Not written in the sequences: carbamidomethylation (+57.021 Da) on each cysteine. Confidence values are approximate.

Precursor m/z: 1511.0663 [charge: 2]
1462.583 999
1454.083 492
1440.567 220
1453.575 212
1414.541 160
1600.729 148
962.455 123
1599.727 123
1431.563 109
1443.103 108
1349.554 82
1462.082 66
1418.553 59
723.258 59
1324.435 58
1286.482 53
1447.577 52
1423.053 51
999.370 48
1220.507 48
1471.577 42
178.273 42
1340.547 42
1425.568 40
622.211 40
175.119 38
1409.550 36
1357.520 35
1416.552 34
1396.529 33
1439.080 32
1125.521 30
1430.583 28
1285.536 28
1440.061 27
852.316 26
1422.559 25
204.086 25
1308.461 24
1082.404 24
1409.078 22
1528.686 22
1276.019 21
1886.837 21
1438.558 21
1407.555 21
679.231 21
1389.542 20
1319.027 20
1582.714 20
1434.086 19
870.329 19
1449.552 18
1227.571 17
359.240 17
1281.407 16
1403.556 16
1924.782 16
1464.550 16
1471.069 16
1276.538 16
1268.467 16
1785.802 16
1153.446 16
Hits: not identified

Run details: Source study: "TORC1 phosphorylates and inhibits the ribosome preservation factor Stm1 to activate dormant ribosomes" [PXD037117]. The study covers Saccharomyces cerevisiae and Homo sapiens. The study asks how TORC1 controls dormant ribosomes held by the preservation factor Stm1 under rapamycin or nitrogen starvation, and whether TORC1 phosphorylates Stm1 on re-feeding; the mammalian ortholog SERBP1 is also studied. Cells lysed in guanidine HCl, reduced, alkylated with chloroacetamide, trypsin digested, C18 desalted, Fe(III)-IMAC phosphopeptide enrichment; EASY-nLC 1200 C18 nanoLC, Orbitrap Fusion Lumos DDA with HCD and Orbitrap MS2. The sample: extract: phosphopeptides (Fe(III)-IMAC enrichment). Note that the instrument was Orbitrap Fusion Lumos.